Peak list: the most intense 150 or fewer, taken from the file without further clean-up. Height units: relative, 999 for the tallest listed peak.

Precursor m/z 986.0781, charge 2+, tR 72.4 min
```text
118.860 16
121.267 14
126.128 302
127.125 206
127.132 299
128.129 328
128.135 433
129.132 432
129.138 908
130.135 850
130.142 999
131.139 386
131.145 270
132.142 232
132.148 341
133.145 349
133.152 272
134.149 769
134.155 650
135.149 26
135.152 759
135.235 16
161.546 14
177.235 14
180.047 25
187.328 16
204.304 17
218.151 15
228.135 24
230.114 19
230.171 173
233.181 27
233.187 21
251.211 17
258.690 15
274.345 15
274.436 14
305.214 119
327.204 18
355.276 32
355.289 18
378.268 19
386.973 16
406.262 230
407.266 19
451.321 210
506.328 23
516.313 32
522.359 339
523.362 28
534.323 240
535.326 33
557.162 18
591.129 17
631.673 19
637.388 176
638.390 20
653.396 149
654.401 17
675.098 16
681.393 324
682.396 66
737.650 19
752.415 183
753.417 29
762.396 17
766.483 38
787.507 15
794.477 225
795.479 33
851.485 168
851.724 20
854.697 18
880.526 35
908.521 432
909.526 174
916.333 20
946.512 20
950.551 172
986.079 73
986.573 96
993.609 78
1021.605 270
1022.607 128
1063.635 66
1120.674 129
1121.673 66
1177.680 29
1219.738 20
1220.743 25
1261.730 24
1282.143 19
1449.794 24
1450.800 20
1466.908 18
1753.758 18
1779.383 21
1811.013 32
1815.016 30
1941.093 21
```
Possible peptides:
  [+304.2071]-TQFLNIVVDDAK[+304.2071], probability 99%
Theoretical neutral mass: 1970.1334 Da
Precursor error: +4.2 ppm
Matched intensity: 94%
Backbone bonds with an ion: 11 of 11
Species: Mus musculus
Measured neutral mass: 1970.142 Da
Order not shown by the fragments: none
Interpreted peaks: y1 at 451.321, y2 at 522.359, y3 at 637.388, y4 at 752.415, y5 at 851.485, y6 at 950.551, y7 at 1063.635, y8 at 1177.680, b1 at 406.262, b2 at 534.323, b3 at 681.393, b4 at 794.477, b5 at 908.521, b6 at 1021.605, b7 at 1120.674, b8 at 1219.738, b10 at 1449.794, b2-18 at 516.313, a1 at 378.268, a2 at 506.328, a3 at 653.396, a4 at 766.483, a5 at 880.526, a6 at 993.609, precursor^2+ at 986.079, int. LN at 228.135, int. NIV at 327.204, whole tag at 305.214, reporter at 126.128, reporter at 127.125, reporter at 127.132, reporter at 128.129, reporter at 128.135, reporter at 129.132, reporter at 129.138, reporter at 130.135, reporter at 130.142, reporter at 131.139, reporter at 131.145, reporter at 132.142, reporter at 132.148, reporter at 133.145, reporter at 133.152, reporter at 134.149, reporter at 134.155, reporter at 135.149, reporter at 135.152, b1 isotope at 407.266, y2 isotope at 523.362, b2 isotope at 535.326, y3 isotope at 638.390, a3 isotope at 654.401, b3 isotope at 682.396, y4 isotope at 753.417, b4 isotope at 795.479, b5 isotope at 909.526, precursor^2+ isotope at 986.573, b6 isotope at 1022.607, b7 isotope at 1121.673, b8 isotope at 1220.743, b10 isotope at 1450.800

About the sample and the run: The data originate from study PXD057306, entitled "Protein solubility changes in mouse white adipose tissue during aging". The sample was taken from Mus musculus. Sample conditions: run type: fraction series; material: white adipose tissue; fraction: basic pH reverse phase fraction 40. Digestion: trypsin. The instrument was Q Exactive HF, and the fragmentation method was HCD.